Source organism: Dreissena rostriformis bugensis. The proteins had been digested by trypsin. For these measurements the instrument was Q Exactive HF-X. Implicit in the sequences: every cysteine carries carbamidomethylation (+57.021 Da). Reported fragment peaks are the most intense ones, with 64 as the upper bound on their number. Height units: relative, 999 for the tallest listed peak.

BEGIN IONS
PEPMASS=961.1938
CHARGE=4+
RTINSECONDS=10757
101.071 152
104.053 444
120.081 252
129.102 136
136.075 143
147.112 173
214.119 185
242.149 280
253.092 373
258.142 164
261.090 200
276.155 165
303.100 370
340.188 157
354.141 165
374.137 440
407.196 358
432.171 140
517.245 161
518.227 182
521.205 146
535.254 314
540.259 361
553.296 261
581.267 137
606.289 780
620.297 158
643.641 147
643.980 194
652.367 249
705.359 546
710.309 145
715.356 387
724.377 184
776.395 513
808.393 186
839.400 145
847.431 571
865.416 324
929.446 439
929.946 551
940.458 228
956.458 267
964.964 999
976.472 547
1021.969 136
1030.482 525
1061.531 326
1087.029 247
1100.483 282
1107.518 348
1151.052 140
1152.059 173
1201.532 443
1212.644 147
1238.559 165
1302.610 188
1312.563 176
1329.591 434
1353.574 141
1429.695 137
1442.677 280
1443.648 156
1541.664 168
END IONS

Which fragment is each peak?
* 147.112 = y1 +K
* 276.155 = y2 +Q[Deamidated]
* 407.196 = y3 +M
* 535.254 = y4 +Q
* 606.289 = y5 +A
* 705.359 = y6 +V
* 776.395 = y7 +A
* 847.431 = y8 +A
* 976.472 = y9 +E
* 1107.518 = y10 +M
* 1238.559 = y11 +M
* 1353.574 = y12 +D
* 1541.664 = y14 +ST
* 253.092 = b2 +DH
* 354.141 = b3 +T
* 581.267 = b5 +VQ
* 710.309 = b6 +E
* 1429.695 = b13
* 715.356 = b13 2+
* 808.393 = b14 2+ +W
* 865.416 = b15 2+ +N
* 929.446 = b16 2+ +Q
* 964.964 = b17 2+ +A
* 643.641 = b17 3+
* 1030.482 = b18 2+ +M
* 1087.029 = b19 2+ +L
* 1151.052 = b20 2+ +Q
* 1302.610 = b23 2+ +STD
* 129.102 = y1-H2O
* 258.142 = y2-H2O
* 517.245 = y4-H2O
* 518.227 = y4-NH3
* 956.458 = b17-NH3 2+
* 1021.969 = b18-NH3 2+
* 242.149 = internal-LQ
* 261.090 = internal-ME
* 432.171 = internal-QSTD
* 101.071 = immonium Q
* 104.053 = immonium M
* 643.980 = b17 3+ M+1
* 929.946 = b16 2+ M+1

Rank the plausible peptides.
DHTVQEGLEHIGIWNQAMLQSTDMMEAAVAQMQ[Deamidated]K (confident)

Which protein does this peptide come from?
Delta(3,5)-Delta(2,4)-dienoyl-CoA isomerase, mitochondrial (DPMN_089060, A0A9D4KV90, Dreissena polymorpha), residues 262 to 295.

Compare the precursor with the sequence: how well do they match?
The calculated m/z equals 961.1968; accordingly, the error equals -3.1 ppm.